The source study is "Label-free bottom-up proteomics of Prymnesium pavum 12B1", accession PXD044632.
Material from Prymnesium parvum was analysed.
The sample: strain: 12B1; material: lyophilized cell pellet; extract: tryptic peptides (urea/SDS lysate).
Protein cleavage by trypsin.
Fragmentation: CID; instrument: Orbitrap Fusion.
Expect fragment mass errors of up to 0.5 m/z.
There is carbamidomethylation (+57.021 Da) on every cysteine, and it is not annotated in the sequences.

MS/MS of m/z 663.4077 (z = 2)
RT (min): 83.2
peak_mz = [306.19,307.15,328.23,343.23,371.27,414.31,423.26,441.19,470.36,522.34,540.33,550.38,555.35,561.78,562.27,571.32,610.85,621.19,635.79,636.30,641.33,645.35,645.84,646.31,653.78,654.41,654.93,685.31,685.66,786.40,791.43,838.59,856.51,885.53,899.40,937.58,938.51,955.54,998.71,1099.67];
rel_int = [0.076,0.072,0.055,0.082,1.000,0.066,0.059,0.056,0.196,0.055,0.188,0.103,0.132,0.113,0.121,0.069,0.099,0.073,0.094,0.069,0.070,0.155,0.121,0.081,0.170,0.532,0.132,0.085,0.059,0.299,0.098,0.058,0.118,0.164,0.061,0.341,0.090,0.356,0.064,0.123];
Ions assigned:
371.27,y3
470.36,y4
571.32,y5
685.31,y6
343.23,y6++
786.40,y7
885.53,y8
998.71,y9
1099.67,y10
550.38,y10++
328.23,b3
441.19,b4
540.33,b5
641.33,b6
856.51,b8
955.54,b9
423.26,b4-H2O
522.34,b5-H2O
838.59,b8-H2O
937.58,b9-H2O
654.41,parent-H2O++
Plausible peptides:
1) LITLVTNTVPVR, 99%
Chemical formula: C60H108N16O17 | Monoisotopic mass: 1324.8078 Da | Precursor mass error: -5.3 ppm | Explained intensity: 68% | Backbone bonds with an ion: 8 of 11 | Neutral mass: 1324.801 Da | Stretches of unproven order: P10-R12